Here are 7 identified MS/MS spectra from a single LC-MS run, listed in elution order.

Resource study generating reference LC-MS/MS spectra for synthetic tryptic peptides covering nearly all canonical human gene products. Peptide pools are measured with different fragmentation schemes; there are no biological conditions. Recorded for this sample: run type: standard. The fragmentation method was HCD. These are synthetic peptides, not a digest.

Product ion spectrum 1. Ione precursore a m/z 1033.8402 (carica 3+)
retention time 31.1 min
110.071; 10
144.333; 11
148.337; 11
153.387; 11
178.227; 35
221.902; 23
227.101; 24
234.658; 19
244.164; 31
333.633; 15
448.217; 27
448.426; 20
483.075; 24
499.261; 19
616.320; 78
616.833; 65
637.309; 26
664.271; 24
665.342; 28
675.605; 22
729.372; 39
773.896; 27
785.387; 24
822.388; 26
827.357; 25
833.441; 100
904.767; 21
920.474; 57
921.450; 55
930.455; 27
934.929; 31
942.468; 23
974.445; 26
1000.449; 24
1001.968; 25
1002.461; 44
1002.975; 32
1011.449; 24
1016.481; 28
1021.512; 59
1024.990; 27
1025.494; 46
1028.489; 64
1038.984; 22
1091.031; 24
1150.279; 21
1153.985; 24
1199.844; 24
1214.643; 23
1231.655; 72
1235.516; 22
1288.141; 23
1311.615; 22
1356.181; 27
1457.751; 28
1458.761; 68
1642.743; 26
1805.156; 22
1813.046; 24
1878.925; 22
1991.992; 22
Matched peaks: {"665.342": "y5", "833.441": "y7", "920.474": "y8", "1021.512": "y9", "1231.655": "y11", "616.320": "y11 2+", "1457.751": "y13", "729.372": "y13 2+", "1025.494": "b8", "1642.743": "b13", "934.929": "b15 2+", "1214.643": "y11-NH3", "785.387": "y14-NH3 2+", "637.309": "b5-H2O", "974.445": "b16-H2O 2+", "110.071": "imm(H)"}
Possible peptides: {"EFLHQLQEKC(+57.02)AEEPEPLTSPAPQHQR": "90%"}
Modifications: carbamidomethylation on C10
Precursor mass error: +3.5 ppm
Matched intensity: 36%

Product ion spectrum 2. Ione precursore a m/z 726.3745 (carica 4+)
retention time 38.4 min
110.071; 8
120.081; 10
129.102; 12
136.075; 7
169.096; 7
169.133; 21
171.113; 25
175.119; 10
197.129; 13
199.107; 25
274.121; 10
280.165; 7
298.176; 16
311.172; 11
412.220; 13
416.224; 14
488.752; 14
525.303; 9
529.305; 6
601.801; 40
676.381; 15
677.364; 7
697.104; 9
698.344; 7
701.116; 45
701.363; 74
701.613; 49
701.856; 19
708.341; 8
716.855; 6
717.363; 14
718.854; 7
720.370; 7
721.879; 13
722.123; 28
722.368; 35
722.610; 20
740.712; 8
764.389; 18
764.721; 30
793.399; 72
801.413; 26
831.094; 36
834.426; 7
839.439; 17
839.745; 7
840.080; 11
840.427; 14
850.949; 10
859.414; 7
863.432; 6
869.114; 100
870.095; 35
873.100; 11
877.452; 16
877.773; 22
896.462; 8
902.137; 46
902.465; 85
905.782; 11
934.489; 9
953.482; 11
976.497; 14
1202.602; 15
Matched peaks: {"175.119": "y1", "416.224": "y4", "529.305": "y5", "676.381": "y6", "839.439": "y7", "976.497": "y8", "488.752": "y8 2+", "1202.602": "y10", "601.801": "y10 2+", "718.854": "y12 2+", "953.482": "y16 2+", "740.712": "y19 3+", "764.389": "y20 3+", "793.399": "y21 3+", "831.094": "y22 3+", "869.114": "y23 3+", "902.137": "y24 3+", "934.489": "y25 3+", "701.116": "y25 4+", "199.107": "b2", "298.176": "b3", "412.220": "b4", "525.303": "b5", "677.364": "b13 2+", "850.949": "b16 2+", "280.165": "b3-H2O", "171.113": "a2", "721.879": "prec-H2O 4+", "722.123": "prec-NH3 4+", "169.133": "internal-PV-CO", "197.129": "internal-PV", "274.121": "internal-C(+57.02)L", "311.172": "internal-PVN", "110.071": "imm(H)", "120.081": "imm(F)", "136.075": "imm(Y)", "701.363": "y25 4+ iso1", "701.613": "y25 4+ iso2", "722.368": "prec-NH3 4+ iso1", "764.721": "y20 3+ iso1", "902.465": "y24 3+ iso1"}
Possible peptides: {"TPVNLSAASRPVC(+57.02)LPHPEHYFLPGSR": "99%"}
Modifications: carbamidomethylation on C13
Precursor mass error: -0.7 ppm
Matched intensity: 78%

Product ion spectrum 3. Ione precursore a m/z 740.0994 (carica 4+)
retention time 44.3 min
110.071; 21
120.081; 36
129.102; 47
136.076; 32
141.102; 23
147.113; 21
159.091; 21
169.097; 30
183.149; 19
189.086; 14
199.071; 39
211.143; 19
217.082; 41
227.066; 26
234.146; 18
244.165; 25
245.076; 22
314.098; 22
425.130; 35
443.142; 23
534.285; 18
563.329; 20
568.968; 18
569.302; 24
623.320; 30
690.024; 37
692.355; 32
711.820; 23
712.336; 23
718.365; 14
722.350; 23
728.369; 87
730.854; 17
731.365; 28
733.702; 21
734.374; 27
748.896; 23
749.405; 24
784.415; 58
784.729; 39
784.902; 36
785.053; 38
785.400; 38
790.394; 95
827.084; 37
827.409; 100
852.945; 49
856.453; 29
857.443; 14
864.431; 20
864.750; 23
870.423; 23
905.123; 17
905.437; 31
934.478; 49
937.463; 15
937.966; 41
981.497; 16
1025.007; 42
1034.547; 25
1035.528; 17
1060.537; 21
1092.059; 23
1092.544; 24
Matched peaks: {"147.113": "y1", "234.146": "y2", "534.285": "y6", "692.355": "y13 2+", "748.896": "y14 2+", "784.415": "y15 2+", "852.945": "y16 2+", "568.968": "y16 3+", "934.478": "y17 2+", "623.320": "y17 3+", "690.024": "y19 3+", "1092.059": "y20 2+", "728.369": "y20 3+", "790.394": "y21 3+", "245.076": "b2", "129.102": "y1-H2O", "227.066": "b2-H2O", "314.098": "b3-H2O", "443.142": "b4-H2O", "217.082": "a2", "110.071": "imm(H)", "136.076": "imm(Y)", "159.091": "imm(W)", "569.302": "y16 3+ iso1", "749.405": "y14 2+ iso1"}
Possible peptides: {"EDSEQWDSIYHALGSRC(+57.02)YIIAGTASK": "90%"}
Modifications: carbamidomethylation on C17
Precursor mass error: +0.8 ppm
Matched intensity: 44%

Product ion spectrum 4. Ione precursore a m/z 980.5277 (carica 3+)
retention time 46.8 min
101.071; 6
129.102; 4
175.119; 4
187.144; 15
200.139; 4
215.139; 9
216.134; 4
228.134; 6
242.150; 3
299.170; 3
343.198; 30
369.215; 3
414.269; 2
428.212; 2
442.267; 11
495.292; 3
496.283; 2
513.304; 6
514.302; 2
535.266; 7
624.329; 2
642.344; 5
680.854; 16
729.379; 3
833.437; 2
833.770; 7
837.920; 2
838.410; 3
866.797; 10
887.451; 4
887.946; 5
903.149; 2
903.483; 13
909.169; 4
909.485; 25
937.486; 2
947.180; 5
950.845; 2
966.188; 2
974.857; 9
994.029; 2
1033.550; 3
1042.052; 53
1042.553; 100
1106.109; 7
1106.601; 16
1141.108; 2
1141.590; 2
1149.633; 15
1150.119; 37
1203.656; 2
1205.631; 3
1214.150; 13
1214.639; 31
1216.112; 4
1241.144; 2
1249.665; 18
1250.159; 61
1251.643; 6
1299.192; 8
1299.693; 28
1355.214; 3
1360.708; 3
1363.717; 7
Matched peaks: {"175.119": "y1", "535.266": "y4", "1360.708": "y11", "680.854": "y11 2+", "837.920": "y14 2+", "887.451": "y15 2+", "1042.052": "y18 2+", "1106.109": "y19 2+", "1149.633": "y20 2+", "1214.150": "y21 2+", "1249.665": "y22 2+", "1299.192": "y23 2+", "215.139": "b2", "343.198": "b3", "442.267": "b4", "513.304": "b5", "642.344": "b6", "729.379": "b7", "1033.550": "y18-NH3 2+", "1141.108": "y20-NH3 2+", "1205.631": "y21-NH3 2+", "1241.144": "y22-NH3 2+", "495.292": "b5-H2O", "496.283": "b5-NH3", "624.329": "b6-H2O", "187.144": "a2", "414.269": "a4", "974.857": "prec-NH3 3+", "299.170": "internal-QVA", "428.212": "internal-QVAE", "101.071": "imm(Q)", "887.946": "y15 2+ iso1", "1042.553": "y18 2+ iso1"}
Possible peptides: {"TLQVAESKPLVVQADAVQRELESC(+57.02)LR": "90%"}
Modifications: carbamidomethylation on C24
Precursor mass error: +2.3 ppm
Matched intensity: 55%

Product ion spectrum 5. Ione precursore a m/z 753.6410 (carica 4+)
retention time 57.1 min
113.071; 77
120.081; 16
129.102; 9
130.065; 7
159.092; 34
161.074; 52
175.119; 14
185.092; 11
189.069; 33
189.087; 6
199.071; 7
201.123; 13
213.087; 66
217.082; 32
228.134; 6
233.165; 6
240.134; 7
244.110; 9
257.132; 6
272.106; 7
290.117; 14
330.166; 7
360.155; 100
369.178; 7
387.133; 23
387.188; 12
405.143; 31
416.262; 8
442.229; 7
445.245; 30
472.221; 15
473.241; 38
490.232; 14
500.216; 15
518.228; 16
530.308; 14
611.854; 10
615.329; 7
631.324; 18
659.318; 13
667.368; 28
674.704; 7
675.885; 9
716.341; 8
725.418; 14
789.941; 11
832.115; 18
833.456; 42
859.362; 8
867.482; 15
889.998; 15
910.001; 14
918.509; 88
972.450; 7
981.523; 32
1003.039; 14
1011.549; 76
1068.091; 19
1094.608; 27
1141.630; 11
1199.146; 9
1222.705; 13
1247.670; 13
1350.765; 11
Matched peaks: {"175.119": "y1", "416.262": "y3", "530.308": "y4", "667.368": "y5", "867.482": "y7", "981.523": "y8", "1094.608": "y9", "1222.705": "y10", "611.854": "y10 2+", "1350.765": "y11", "675.885": "y11 2+", "725.418": "y12 2+", "789.941": "y13 2+", "833.456": "y14 2+", "889.998": "y15 2+", "918.509": "y16 2+", "1011.549": "y17 2+", "674.704": "y17 3+", "1068.091": "y18 2+", "1141.630": "y19 2+", "1199.146": "y20 2+", "1247.670": "y21 2+", "832.115": "y21 3+", "189.069": "b2", "290.117": "b3", "405.143": "b4", "518.228": "b5", "910.001": "y16-NH3 2+", "1003.039": "y17-NH3 2+", "272.106": "b3-H2O", "387.133": "b4-H2O", "500.216": "b5-H2O", "859.362": "b8-H2O", "972.450": "b9-H2O", "161.074": "a2", "490.232": "a5", "185.092": "internal-PD-CO", "189.087": "internal-TD-CO", "199.071": "internal-TD-H2O", "201.123": "internal-LS", "213.087": "internal-PD", "217.082": "internal-TD", "228.134": "internal-VQ", "244.110": "internal-WG", "330.166": "internal-TDI", "360.155": "internal-PDF", "387.188": "internal-GLSE", "473.241": "internal-IPDF", "659.318": "internal-PDFLW", "716.341": "internal-PDFLWG", "120.081": "imm(F)", "159.092": "imm(W)"}
Possible peptides: {"GMTDIPDFLWGLSEVQKLNLSHNQLR": "99%"}
Modifications: none
Precursor mass error: +0.5 ppm
Matched intensity: 85%

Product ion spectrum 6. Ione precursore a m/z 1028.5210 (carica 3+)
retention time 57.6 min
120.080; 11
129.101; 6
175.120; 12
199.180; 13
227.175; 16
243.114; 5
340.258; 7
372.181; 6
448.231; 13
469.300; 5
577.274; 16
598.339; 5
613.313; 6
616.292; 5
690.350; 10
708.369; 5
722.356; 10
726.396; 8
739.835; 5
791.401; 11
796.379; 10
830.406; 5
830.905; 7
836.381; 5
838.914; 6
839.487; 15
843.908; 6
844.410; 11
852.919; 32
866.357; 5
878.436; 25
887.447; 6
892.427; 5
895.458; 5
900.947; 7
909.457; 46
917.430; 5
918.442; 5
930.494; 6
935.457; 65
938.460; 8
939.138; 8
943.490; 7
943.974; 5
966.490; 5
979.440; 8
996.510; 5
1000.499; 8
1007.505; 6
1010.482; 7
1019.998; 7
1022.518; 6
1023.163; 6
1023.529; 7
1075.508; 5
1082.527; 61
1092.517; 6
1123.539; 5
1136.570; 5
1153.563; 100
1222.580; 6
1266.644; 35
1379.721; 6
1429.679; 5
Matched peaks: {"175.120": "y1", "448.231": "y3", "577.274": "y4", "690.350": "y5", "791.401": "y6", "878.436": "y7", "935.457": "y8", "1082.527": "y9", "1153.563": "y10", "1266.644": "y11", "1379.721": "y12", "900.947": "y15 2+", "1022.518": "y17 2+", "227.175": "b2", "340.258": "b3", "469.300": "b4", "598.339": "b5", "726.396": "b6", "839.487": "b7", "722.356": "b12 2+", "852.919": "b14 2+", "909.457": "b15 2+", "917.430": "y8-H2O", "918.442": "y8-NH3", "892.427": "y15-NH3 2+", "1023.529": "b9-NH3", "843.908": "b14-H2O 2+", "844.410": "b14-NH3 2+", "199.180": "a2", "120.080": "imm(F)"}
Possible peptides: {"LLLEEQLSNKDC(+57.02)FNLIAFGSTIESWR": "99%"}
Modifications: carbamidomethylation on C12
Precursor mass error: -0.7 ppm
Matched intensity: 74%

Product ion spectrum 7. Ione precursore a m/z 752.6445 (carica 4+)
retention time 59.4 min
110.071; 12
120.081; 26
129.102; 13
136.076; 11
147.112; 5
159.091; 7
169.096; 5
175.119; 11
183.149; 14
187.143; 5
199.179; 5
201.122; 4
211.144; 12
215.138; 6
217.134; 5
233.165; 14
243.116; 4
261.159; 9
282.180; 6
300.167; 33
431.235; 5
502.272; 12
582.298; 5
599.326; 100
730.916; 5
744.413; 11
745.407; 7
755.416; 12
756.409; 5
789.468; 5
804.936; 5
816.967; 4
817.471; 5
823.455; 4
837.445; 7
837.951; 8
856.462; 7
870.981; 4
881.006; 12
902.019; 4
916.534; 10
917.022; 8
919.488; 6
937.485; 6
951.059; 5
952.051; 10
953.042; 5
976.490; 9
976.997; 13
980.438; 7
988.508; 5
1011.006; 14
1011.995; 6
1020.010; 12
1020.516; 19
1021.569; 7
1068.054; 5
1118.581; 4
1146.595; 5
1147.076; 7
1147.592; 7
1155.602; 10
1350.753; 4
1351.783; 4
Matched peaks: {"175.119": "y1", "431.235": "y3", "502.272": "y4", "599.326": "y5", "300.167": "y5 2+", "755.416": "y7", "856.462": "y8", "261.159": "b2", "1350.753": "b12", "744.413": "b13 2+", "837.445": "b14 2+", "976.490": "b16 2+", "1020.010": "b17 2+", "1155.602": "b20 2+", "582.298": "y5-NH3", "756.409": "b7-NH3", "1011.006": "b17-H2O 2+", "1068.054": "b18-NH3 2+", "1146.595": "b20-H2O 2+", "1147.076": "b20-NH3 2+", "233.165": "a2", "169.096": "internal-PA", "187.143": "internal-LT-CO", "201.122": "internal-SL", "215.138": "internal-LT", "110.071": "imm(H)", "120.081": "imm(F)", "136.076": "imm(Y)", "159.091": "imm(W)", "837.951": "b14 2+ iso1", "976.997": "b16 2+ iso1", "1020.516": "b17 2+ iso1"}
Possible peptides: {"FLTPARSLGLFFHWYDSLTGVPAQQR": "99%"}
Modifications: none
Precursor mass error: -0.5 ppm
Matched intensity: 66%